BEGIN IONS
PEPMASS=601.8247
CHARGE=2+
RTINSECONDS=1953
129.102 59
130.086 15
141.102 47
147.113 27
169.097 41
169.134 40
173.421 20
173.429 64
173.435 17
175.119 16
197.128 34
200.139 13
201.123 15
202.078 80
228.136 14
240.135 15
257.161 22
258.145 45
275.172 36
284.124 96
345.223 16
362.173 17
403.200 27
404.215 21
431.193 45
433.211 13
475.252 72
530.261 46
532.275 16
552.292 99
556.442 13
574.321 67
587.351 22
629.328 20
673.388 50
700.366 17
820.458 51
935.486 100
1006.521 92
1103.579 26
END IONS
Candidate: VPADFVVAEQK
Probability: 99%
PTMs: none
Formula: C55H87N13O17
Error: +0.5 ppm
Matched intensity: 76%
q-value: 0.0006
Protein match: Phosphorylase b kinase regulatory subunit (LOC106587291, A0A1S3PTJ6)
Taxon: Salmo salar
Precursor neutral mass: 1201.635 Da
Residues the ladder does not order: none
Peak annotations:
ion	m/z
y1	147.113
y2	275.172
y3	404.215
y4	475.252
y5	574.321
y6	673.388
y7	820.458
y8	935.486
y9	1006.521
y10	1103.579
y10^2	552.292
b2	197.128
b5	530.261
b6	629.328
y1-H2O	129.102
y1-NH3	130.086
y2-H2O	257.161
y2-NH3	258.145
a2	169.134
int PA-CO	141.102
int PA	169.097
int PAD	284.124
int DFV	362.173
int PADF	431.193
int ADFV	433.211

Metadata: Digestion of the proteins employed trypsin. Peptides were fragmented with HCD and the spectra were recorded on Orbitrap Fusion.